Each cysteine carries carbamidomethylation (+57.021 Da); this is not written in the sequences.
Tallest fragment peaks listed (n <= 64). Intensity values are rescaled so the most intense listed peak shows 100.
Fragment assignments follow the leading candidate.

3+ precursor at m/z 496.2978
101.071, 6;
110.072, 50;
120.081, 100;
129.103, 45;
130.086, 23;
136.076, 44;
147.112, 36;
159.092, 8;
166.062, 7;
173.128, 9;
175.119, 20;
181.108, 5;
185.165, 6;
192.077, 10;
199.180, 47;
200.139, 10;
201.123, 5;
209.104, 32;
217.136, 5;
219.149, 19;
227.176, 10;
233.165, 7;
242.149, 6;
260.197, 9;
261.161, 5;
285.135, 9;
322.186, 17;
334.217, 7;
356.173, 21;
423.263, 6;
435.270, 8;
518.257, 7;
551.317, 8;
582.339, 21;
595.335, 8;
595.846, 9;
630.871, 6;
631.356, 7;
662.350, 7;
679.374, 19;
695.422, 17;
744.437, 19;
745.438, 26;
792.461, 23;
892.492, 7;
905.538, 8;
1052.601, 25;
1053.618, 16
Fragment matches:
147.112  y1 +K
260.197  y2 +L
423.263  y3 +Y
551.317  y4 +Q
679.374  y5 +Q
792.461  y6 +I
905.538  y7 +L
1052.601  y8 +F
595.335  y9 2+ +H
227.176  b2 +II
435.270  b4 +AH
582.339  b5 +F
695.422  b6 +L
129.103  y1-H2O
130.086  y1-NH3
662.350  y5-NH3
199.180  a2
181.108  internal-AH-CO
209.104  internal-AH
233.165  internal-FL-CO
242.149  internal-IQ
261.161  internal-FL
285.135  internal-HF
322.186  internal-IAH
356.173  internal-AHF
101.071  imm. Q
110.072  imm. H
120.081  imm. F
136.076  imm. Y
Candidates, best first:
1. IIAHFLIQQYLK (confident, 99%)
Elemental formula: C73H115N17O16
Monoisotopic mass: 1485.8708 Da
Precursor mass error: +0.5 ppm
Matched intensity: 75%
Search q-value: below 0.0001
From protein: ATP-dependent DNA helicase Q1 (RECQL, P46063)
Taxon: Homo sapiens
Neutral mass: 1485.872 Da
Residues the ladder does not order: none

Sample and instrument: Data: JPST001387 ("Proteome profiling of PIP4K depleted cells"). The sample material stems from Homo sapiens. The sample: strain: U2OS; material: cells. Digestion of the proteins employed trypsin. Mass spectrometer: Q Exactive.